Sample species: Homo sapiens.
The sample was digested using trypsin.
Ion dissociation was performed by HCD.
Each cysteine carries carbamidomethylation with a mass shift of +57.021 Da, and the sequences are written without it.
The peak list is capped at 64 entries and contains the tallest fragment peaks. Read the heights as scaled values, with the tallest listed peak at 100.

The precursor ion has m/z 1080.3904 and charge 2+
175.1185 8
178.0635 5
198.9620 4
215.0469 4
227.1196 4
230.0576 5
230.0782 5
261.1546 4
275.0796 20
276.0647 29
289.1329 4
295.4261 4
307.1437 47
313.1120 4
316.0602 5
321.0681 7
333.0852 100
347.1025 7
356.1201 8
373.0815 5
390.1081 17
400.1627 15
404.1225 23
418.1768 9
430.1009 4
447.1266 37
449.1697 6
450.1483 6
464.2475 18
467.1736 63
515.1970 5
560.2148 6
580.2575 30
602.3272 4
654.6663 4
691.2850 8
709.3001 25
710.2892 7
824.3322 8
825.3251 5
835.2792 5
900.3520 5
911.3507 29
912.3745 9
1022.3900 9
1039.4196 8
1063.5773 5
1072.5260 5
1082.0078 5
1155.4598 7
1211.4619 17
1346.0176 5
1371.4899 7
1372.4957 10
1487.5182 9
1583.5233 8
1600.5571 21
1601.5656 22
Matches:
#1 (carb)-ACDGINDCGDQSDELCCK (prob. 0.99)
Formula: C79H126N26O37S4; Mass error: +0.1 ppm; Share of listed intensity explained: 71%; Bond coverage: 13 of 17; From protein: Complement factor I (CFI, P05156); Location: 240-257; Taxon: Homo sapiens; Residues whose order the peaks leave open: A1-C2, N6-D7, G9-D10, C17-K18
Ions assigned:
- 333.0852: internal CDG
- 467.1736: y3
- 307.1437: y2
- 447.1266: b4
- 580.2575: y4
- 276.0647: internal CD
- 911.3507: y7
- 709.3001: y5
- 1601.5656: y13 13C
- 1600.5571: y13
- 275.0796: b2
- 1211.4619: y10
- 390.1081: b3
- 1372.4957: y11 13C
- 1022.3900: y8-NH3
- 1039.4196: y8
- 824.3322: y6
- 1583.5233: y13-NH3
- 691.2850: y5-H2O
- 321.0681: internal CC
- 1371.4899: y11
- 560.2148: b5
- 450.1483: y3-NH3
- 230.0782: internal ND
- 289.1329: y2-H2O